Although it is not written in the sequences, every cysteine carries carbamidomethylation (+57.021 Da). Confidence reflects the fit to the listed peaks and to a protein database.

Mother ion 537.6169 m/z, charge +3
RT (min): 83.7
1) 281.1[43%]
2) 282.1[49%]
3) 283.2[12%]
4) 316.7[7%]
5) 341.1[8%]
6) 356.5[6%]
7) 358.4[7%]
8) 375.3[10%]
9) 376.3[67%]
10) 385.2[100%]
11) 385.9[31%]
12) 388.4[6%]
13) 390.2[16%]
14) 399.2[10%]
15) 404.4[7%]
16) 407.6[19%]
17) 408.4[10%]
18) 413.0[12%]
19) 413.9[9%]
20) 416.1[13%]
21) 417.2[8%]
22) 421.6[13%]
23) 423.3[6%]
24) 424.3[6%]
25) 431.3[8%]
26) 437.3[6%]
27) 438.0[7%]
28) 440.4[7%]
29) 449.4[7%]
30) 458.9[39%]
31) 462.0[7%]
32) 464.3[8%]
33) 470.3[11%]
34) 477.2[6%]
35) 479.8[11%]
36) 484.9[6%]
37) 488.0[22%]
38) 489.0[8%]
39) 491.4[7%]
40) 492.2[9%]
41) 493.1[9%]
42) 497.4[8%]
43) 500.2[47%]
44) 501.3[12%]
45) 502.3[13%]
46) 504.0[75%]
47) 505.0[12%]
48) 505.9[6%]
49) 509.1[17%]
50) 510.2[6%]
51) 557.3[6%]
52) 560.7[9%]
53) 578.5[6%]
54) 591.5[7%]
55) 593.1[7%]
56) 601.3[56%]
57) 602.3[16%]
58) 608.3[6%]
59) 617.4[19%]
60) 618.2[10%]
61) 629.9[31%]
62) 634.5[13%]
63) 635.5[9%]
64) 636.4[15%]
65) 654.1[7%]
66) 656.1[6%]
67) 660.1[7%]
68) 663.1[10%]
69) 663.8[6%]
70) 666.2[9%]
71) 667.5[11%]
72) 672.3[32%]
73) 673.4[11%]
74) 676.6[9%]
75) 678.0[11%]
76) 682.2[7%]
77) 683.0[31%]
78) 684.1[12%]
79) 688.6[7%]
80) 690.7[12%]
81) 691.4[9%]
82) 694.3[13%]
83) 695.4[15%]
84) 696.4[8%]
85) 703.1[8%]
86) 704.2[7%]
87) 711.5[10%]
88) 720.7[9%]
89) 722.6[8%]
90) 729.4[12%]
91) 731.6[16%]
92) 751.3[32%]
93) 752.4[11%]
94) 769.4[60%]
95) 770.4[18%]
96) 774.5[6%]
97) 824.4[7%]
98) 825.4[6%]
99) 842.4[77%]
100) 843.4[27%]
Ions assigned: 283.2 [y2] | 500.2 [y4] | 601.3 [y5] | 672.3 [y6] | 769.4 [y7] | 385.2 [y7++] | 458.9 [y8++] | 502.3 [y9++] | 608.3 [b5] | 695.4 [b6] | 842.4 [b7] | 421.6 [b7++] | 470.3 [b8++] | 477.2 [b4-H2O] | 824.4 [b7-H2O] | 501.3 [y4 M+1] | 602.3 [y5 M+1] | 673.4 [y6 M+1] | 696.4 [b6 M+1] | 770.4 [y7 M+1] | 843.4 [b7 M+1]
Proposed peptides:
* MK[Label:13C(6)15N(2)]LNISFPATGCQK[Label:13C(6)15N(2)]: 99%
PTMs: a heavy SILAC label on K2 and a heavy SILAC label on K14
Monoisotopic mass: 1609.8291 Da
Mass error: -0.2 ppm
Intensity explained: 37%
Bond coverage: 7 of 13
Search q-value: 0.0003
Protein: Small ribosomal subunit protein eS6 (RPS6, P62753)
Residues: 1-14
Precursor neutral mass: 1609.829 Da
Order not fixed by the main ion series: M1-I5, G11-C12, Q13-K14

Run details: This sample is of Homo sapiens origin. Sample details: strain: RPE-1; material: cell lysate; extract: GFP nanotrap immunoprecipitation; silac channels: GFP (light), GFP-SNX3 (medium), GFP-SNX12 (heavy). Enzyme used for proteolysis: trypsin. Instrument: LTQ Orbitrap Velos, CID. Expect fragment mass errors of up to 0.5 m/z.